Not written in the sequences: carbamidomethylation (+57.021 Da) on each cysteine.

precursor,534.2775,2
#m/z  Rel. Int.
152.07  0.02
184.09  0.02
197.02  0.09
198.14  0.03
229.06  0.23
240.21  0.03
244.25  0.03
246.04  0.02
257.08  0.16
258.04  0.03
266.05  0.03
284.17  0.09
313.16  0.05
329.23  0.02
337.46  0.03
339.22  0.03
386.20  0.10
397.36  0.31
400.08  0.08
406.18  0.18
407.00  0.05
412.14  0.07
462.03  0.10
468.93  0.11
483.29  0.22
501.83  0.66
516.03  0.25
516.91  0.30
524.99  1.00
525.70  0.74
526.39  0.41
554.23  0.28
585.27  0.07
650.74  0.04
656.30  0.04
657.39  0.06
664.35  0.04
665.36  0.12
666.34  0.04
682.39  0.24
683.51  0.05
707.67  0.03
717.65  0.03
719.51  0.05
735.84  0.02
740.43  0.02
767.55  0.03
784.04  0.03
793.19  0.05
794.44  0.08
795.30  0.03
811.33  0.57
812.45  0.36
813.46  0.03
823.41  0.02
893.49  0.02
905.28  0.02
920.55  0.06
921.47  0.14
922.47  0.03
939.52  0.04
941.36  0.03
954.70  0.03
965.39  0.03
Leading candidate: LE(+14.02)EQAAQHK 85%
Modified residues: methylation on E2 | Chemical formula: C45H74N14O16 | Precursor error: -0.3 ppm | Share of listed intensity explained: 56% | Protein match: Plectin (PLEC, Q15149) | Location: 2017-2025 | Taxon: Homo sapiens | Precursor neutral mass: 1066.540 Da | Order not fixed by the main ion series: L1-E2
Explained peaks: 229.06 is a2; 257.08 is b2; 284.17 is y2; 386.20 is b3; 397.36 is y7-H2O++; 406.18 is y7++; 412.14 is y3; 468.93 is y8-H2O++; 483.29 is y4; 524.99 is parent-H2O++; 554.23 is y5; 585.27 is b5; 656.30 is b6; 664.35 is y6-H2O; 665.36 is y6-NH3; 666.34 is y6-NH3 iso1; 682.39 is y6; 683.51 is y6 iso1; 794.44 is y7-NH3; 795.30 is y7-NH3 iso1; 811.33 is y7; 812.45 is y7 iso1; 893.49 is a8; 921.47 is b8; 922.47 is b8 iso1

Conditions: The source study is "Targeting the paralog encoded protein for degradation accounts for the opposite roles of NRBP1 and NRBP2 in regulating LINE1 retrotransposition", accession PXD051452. Sample: Homo sapiens. The study asks how the paralogous pseudokinases NRBP1 and NRBP2 regulate LINE1 retrotransposition. Endogenous NRBP1/2 was immunoprecipitated from MCF-7 cells with an antibody recognising both proteins and compared with a normal rabbit IgG control, in three replicates, to define the interactome. CHAPS lysis, anti-NRBP1/2 or IgG immunoprecipitation on Protein G Dynabeads, 4–12% Bis-Tris gel, in-gel trypsin digestion; nanoLC C18 on LTQ Orbitrap XL (TOP5) or Orbitrap Elite (TOP25), data-dependent acquisition. Experimental condition: strain: MCF-7; material: cells; extract: immunoprecipitate, in-gel trypsin digest. Proteins were digested with trypsin. Fragments were measured at unit resolution, so match them within 0.5 m/z.